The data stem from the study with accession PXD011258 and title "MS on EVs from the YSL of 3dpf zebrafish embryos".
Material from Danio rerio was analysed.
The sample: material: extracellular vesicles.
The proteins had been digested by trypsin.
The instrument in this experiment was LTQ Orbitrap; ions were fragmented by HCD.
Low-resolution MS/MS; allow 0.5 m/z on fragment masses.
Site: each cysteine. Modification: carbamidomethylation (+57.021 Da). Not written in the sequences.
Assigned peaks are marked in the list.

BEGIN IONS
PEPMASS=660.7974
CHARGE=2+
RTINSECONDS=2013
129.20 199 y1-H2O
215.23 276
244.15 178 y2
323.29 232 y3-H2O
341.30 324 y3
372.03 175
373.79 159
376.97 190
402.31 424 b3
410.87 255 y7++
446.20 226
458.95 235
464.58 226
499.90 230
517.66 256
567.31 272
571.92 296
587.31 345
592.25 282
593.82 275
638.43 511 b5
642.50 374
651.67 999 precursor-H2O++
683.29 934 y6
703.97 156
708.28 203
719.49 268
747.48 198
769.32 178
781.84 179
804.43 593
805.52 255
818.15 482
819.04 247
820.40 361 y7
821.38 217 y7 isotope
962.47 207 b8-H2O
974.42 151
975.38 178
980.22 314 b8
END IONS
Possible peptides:
1. [Acetyl]-EDDVHPMNPPK, 80%